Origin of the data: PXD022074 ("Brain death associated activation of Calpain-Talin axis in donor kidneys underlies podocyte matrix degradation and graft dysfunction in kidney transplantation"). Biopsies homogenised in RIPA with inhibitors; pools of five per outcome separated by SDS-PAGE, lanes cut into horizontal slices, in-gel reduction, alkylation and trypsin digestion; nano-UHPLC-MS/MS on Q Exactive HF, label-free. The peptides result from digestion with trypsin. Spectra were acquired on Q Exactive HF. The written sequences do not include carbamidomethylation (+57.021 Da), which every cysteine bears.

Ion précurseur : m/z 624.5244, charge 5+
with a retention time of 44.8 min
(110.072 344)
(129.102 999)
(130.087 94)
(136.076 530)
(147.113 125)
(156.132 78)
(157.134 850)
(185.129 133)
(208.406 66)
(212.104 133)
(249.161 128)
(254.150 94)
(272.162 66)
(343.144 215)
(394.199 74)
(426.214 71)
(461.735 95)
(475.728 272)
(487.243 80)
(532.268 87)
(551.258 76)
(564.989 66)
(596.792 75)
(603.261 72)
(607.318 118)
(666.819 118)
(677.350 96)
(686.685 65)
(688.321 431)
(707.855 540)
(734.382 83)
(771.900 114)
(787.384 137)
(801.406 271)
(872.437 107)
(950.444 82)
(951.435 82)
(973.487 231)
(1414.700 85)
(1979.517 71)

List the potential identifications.
ALNDHHVYLEGTLLKPNMVTAGHACTKK - secure

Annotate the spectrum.
  129.102 y1-H2O
  157.134 a2
  707.855 y13++
  136.076 Imm-Y
  688.321 b6
  110.072 Imm-H
  475.728 b8++
  801.406 y7
  973.487 y9
  343.144 internal-PNM
  787.384 b7
  185.129 b2
  212.104 internal-PN
  147.113 y1
  666.819 b12-H2O++
  607.318 y5
  771.900 y14++
  872.437 y8
  254.150 internal-GTL-H2O
  130.087 y1-NH3
  532.268 b9++
  1414.700 y13
  950.444 b8
  487.243 y9++
  551.258 b5
  596.792 b10++
  394.199 b7++
  272.162 internal-GTL